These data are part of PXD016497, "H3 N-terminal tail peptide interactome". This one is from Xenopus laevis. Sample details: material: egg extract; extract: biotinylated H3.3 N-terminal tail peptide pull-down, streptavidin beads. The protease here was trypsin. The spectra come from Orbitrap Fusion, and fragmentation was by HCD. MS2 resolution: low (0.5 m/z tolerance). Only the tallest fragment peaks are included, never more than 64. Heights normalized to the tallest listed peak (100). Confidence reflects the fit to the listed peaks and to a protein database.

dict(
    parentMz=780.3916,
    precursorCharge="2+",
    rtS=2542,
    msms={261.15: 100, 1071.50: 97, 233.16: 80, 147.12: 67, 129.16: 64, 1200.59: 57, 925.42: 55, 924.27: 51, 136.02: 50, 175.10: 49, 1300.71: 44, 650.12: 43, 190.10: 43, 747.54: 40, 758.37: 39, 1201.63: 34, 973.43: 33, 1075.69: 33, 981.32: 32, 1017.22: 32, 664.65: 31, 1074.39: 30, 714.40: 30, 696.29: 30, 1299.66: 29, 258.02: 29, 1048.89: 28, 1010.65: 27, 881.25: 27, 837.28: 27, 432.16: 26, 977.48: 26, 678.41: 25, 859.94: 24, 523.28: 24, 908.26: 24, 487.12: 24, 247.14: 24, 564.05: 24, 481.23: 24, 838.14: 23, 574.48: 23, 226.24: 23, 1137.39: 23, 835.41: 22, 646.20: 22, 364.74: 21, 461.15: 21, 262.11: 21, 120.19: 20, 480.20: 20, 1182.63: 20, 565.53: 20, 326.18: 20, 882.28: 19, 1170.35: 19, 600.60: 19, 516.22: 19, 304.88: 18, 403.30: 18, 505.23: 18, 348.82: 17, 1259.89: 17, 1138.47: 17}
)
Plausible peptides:
* IFVEFSMSSEKQK (almost certain)
PTMs: none | Chemical formula: C70H110N16O22S | Monoisotopic mass: 1558.7701 Da | Mass error: -1.0 ppm | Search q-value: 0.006 | Observed mass: 1558.769 Da
Marked peaks: 147.12 -> y1, 403.30 -> y3, 837.28 -> y7, 924.27 -> y8, 1071.50 -> y9, 1200.59 -> y10, 1299.66 -> y11, 261.15 -> b2, 129.16 -> y1-H2O, 1182.63 -> y10-H2O, 233.16 -> a2, 120.19 -> imm F, 1201.63 -> y10 M+1